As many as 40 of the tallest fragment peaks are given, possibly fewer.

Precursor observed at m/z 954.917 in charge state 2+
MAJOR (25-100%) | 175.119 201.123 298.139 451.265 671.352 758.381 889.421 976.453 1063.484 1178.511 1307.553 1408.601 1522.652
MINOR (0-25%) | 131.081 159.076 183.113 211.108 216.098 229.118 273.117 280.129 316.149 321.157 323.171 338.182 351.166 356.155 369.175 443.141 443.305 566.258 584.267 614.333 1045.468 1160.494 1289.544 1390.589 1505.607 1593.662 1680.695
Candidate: EVSANTEDSSMSGYLYR
ID confidence: 0.99
PTMs: none
Formula: C79H121N21O32S
Explained intensity: 89%
Bond coverage: 15 of 16
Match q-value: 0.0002
Observed mass: 1907.819 Da
Residues whose order the peaks leave open: E1-V2
Fragment assignments: 131.081: int(SA-CO) | 159.076: int(SA) | 175.119: y1 | 201.123: a2 | 211.108: b2-H2O | 216.098: int(NT) | 229.118: b2 | 273.117: int(SAN) | 298.139: b3-H2O | 316.149: b3 | 321.157: y2-NH3 | 338.182: y2 | 369.175: b4-H2O | 451.265: y3 | 584.267: b6-H2O | 614.333: y4 | 671.352: y5 | 758.381: y6 | 889.421: y7 | 976.453: y8 | 1045.468: y9-H2O | 1063.484: y9 | 1160.494: y10-H2O | 1178.511: y10 | 1289.544: y11-H2O | 1307.553: y11 | 1390.589: y12-H2O | 1408.601: y12 | 1505.607: y13-NH3 | 1522.652: y13

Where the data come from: The study provides deep-scale proteomes of cell lines used in SARS-CoV-2 research (Calu-3, Caco-2, ACE2-transfected A549 and Vero E6) and follows proteome changes in Vero E6 cells on viral infection. It also builds spectral libraries for DIA and PRM assays of SARS-CoV-2 proteins. The peptides result from digestion with trypsin. The measurements were made on Orbitrap Fusion Lumos.